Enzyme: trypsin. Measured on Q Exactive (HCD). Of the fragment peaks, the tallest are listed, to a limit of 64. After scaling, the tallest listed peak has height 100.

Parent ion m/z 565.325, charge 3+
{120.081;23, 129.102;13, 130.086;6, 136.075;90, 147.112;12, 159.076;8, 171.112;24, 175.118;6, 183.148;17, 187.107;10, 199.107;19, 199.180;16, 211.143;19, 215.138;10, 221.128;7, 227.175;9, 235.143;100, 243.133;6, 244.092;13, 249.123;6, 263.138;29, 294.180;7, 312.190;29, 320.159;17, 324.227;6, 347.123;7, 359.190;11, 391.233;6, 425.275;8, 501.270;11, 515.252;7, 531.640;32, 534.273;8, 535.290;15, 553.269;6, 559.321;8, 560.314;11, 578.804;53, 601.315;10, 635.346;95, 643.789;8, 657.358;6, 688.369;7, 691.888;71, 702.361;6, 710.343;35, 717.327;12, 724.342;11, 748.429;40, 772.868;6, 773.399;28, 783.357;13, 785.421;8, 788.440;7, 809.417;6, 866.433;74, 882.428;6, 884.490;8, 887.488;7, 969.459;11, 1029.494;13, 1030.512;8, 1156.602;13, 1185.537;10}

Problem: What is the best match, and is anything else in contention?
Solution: TPLIISGQVQRPQEK
Confidence: very strong

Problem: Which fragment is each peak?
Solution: y1-H2O (129.102) | y1-NH3 (130.086) | y1 (147.112) | a2 (171.112) | b2 (199.107) | b3-H2O (294.180) | b3 (312.190) | internal PLI (324.227) | b4 (425.275) | y14+++ (531.640) | y9++ (535.290) | parent-H2O+++ (559.321) | y10++ (578.804) | y11++ (635.346) | y5 (657.358) | y12++ (691.888) | y13++ (748.429) | y6 (785.421) | y14-NH3++ (788.440) | y7 (884.490) | y10 (1156.602)
Apparently also in the isolation window: YVFTSESVTEGHPDK (3+, m/z 565.93): b2 (263.138) | y3 (359.190) | y5 (553.269) | y7 (783.357) | y8 (882.428) | y9 (969.459) | y11 (1185.537)